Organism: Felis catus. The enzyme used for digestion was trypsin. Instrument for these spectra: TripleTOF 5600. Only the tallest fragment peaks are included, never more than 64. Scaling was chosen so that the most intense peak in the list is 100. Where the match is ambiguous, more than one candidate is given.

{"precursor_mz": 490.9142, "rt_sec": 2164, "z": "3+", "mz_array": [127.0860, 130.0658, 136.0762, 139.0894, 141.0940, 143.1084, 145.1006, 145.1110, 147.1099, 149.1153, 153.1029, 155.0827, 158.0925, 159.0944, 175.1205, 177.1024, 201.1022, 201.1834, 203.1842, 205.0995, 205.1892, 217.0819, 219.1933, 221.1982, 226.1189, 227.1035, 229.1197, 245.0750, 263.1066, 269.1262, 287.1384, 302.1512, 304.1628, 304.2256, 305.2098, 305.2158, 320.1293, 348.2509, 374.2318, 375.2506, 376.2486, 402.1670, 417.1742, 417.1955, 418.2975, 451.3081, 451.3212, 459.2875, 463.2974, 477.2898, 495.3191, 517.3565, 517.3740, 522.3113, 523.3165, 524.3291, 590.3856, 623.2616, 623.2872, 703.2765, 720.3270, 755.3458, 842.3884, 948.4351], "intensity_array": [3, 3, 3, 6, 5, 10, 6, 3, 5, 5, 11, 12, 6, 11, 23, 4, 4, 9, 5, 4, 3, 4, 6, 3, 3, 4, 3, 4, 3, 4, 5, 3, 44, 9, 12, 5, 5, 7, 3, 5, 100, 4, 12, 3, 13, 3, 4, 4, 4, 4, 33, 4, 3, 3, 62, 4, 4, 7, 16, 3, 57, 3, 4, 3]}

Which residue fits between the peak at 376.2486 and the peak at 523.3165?
gap=147.0679; residue=phenylalanine (F); residue mass=147.0684

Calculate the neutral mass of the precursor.
1469.721 Da, obtained as 3 × (m/z − 1.00728).

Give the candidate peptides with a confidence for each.
[+304.2054]-AFPMPGFDER (0.99)

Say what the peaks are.
internal-PG-CO (127.0860); internal-PG (155.0827); y1-NH3 (158.0925); y1 (175.1205); internal-GF-CO (177.1024); internal-GF (205.0995); y2-NH3 (287.1384); internal-PGF (302.1512); y2 (304.1628); intact tag (305.2158); a1 (348.2509); b1 (376.2486); y3-NH3 (402.1670); a2 (495.3191); b2 (523.3165); y5 (623.2872); y6 (720.3270); y8 (948.4351)

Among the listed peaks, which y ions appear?
y1, y2, y5, y6 and y8.

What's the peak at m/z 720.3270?
The ion y6 gives the peak at m/z 720.3270; it corresponds to the last 6 residues (PGFDER), charge 1+.

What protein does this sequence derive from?
Serine hydroxymethyltransferase (SHMT2, A0ABI7YGU1), residues 823 to 832.

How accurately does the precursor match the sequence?
The m/z calculates to 490.9166, so the error is -4.9 ppm.